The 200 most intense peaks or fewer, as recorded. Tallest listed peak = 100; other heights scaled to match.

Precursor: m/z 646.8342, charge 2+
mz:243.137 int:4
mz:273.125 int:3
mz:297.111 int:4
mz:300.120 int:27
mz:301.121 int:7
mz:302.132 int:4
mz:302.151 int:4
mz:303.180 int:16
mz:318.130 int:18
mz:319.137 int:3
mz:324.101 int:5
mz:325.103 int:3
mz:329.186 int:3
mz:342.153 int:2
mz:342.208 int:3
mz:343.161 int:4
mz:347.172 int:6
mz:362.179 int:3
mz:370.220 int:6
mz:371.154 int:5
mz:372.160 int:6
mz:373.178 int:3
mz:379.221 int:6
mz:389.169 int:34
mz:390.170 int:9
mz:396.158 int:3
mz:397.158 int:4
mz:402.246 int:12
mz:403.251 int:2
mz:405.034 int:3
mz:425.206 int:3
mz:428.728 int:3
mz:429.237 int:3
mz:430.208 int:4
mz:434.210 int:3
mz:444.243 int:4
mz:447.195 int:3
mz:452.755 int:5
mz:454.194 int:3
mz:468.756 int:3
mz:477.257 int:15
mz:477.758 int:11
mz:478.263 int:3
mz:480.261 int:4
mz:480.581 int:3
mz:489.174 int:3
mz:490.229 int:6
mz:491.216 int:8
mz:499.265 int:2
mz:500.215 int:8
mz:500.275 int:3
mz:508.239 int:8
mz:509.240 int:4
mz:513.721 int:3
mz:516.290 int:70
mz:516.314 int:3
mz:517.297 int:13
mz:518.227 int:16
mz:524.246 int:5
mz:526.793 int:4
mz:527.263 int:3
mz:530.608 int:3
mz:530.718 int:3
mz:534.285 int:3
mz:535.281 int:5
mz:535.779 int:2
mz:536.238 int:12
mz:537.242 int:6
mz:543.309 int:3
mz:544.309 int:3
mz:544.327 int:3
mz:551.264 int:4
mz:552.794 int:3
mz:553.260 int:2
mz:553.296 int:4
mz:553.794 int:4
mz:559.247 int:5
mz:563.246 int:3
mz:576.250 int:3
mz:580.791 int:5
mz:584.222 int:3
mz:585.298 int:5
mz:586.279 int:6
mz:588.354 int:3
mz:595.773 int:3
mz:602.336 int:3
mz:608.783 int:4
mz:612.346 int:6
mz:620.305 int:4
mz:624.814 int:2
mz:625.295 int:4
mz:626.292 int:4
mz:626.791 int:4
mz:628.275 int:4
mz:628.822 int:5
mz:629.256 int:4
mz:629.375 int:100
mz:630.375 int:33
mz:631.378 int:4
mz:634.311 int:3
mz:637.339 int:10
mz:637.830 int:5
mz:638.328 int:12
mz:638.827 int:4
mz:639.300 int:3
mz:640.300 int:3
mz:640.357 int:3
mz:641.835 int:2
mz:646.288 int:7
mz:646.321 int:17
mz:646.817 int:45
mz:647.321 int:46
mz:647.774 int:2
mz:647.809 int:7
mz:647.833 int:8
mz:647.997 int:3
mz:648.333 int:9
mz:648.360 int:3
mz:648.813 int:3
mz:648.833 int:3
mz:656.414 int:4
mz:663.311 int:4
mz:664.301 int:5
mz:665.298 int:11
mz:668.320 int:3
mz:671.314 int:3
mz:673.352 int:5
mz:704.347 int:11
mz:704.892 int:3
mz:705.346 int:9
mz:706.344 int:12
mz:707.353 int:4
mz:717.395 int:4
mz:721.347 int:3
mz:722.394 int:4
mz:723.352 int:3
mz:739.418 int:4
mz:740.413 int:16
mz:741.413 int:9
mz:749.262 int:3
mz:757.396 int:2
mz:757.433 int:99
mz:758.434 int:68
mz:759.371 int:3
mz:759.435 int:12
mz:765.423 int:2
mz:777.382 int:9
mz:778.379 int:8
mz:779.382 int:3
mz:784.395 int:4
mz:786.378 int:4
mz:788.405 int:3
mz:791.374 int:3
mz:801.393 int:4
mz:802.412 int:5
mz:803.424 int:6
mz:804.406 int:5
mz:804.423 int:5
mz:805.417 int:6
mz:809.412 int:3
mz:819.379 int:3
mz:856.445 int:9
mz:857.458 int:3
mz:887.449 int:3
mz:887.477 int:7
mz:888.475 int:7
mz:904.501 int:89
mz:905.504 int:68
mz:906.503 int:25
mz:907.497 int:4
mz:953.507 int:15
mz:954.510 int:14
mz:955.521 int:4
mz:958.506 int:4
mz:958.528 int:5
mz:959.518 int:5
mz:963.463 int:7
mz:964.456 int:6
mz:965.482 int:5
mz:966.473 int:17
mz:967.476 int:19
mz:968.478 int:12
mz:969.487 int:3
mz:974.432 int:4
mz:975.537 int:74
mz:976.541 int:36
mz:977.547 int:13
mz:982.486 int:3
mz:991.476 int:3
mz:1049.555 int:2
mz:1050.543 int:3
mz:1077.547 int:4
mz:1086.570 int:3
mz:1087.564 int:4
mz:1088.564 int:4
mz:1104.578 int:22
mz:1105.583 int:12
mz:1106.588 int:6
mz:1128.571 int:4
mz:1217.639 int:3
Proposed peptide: STEAFQLNVQR
Probability: 0.99
Modified residues: none; Theoretical neutral mass: 1291.6521 Da; Error: +1.4 ppm; Intensity explained: 59%; Neutral mass: 1291.654 Da; Stretches of unproven order: S1-T2, Q10-R11
Peak assignments: y5 629.375; y6 757.433; y7 904.501; y8 975.537; y4 516.290; y7 13C 905.504; y6 13C 758.434; y8 13C 976.541; b4 389.169; y5 13C 630.375; b3-18 300.120; y7 13C2 906.503; y9 1104.578; b3 318.130; b5-18 518.227; y6-17 740.413; y2 303.180; y4 13C 517.297; y8 13C2 977.547; precursor-17^2+ 638.328; b5 536.238; y9 13C 1105.583; y6 13C2 759.435; y3 402.246; b7 777.382; y6-17 13C 741.413; b4 13C 390.170; b7 13C 778.379; a5 508.239; b3-18 13C 301.121; y7-17 13C 888.475; y7-17 887.477; y9 13C2 1106.588; y6^2+ 379.221; y5-17 612.346; b5 13C 537.242; int AFQ 347.172; b4-18 371.154; b6 664.301; precursor-18^2+ 637.830; y7^2+ 452.755; y7-17^2+ 444.243; y9-17 13C 1088.564; y5 13C2 631.378; precursor-17^2+ 13C 638.827; a5 13C 509.240; y8-17 958.506; y9-17 1087.564; y9^2+ 13C 553.296; y9^2+ 13C2 553.794; b7-18 759.371; y9-18 1086.570; y9^2+ 552.794; b7 13C2 779.382; b3 13C 319.137; y3 13C 403.251; y4-17 499.265

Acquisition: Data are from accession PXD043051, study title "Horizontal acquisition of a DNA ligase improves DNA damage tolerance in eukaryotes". The origin of the sample is Adineta vaga. Recorded for this sample: material: whole animal soluble protein extract. The digestion used trypsin. MS instrument: timsTOF Pro.